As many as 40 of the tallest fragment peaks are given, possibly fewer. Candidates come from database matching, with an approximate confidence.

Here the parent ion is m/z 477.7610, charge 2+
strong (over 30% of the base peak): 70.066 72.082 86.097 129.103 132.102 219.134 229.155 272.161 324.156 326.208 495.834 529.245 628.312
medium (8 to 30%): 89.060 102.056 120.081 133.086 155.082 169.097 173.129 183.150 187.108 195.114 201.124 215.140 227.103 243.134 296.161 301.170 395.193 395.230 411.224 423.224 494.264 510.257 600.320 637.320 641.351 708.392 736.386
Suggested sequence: LEAPPEVSL
Conf.: almost certain
Theoretical neutral mass: 953.5070 Da | Precursor error: +0.5 ppm | Bond coverage: 6 of 8 | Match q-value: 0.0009 | Taxon: Homo sapiens | Observed mass: 953.507 Da
Annotation: [(70.066, "imm P"), (72.082, "imm V"), (86.097, "imm L/I"), (102.056, "imm E"), (132.102, "y1"), (169.097, "int AP"), (187.108, "int VS"), (195.114, "int PP"), (201.124, "y2-H2O"), (215.140, "a2"), (219.134, "y2"), (227.103, "int PE"), (243.134, "b2"), (296.161, "b3-H2O"), (324.156, "int PPE"), (395.193, "int EAPP"), (411.224, "b4"), (423.224, "int PPEV"), (510.257, "int PPEVS"), (637.320, "b6"), (641.351, "y6"), (708.392, "a7"), (736.386, "b7")]

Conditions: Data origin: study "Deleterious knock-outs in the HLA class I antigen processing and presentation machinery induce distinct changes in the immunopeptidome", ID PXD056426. Sample origin: Homo sapiens. The peptides were analyzed without enzymatic digestion. Mass spectrometer: Q Exactive HF. Fragmentation method: HCD.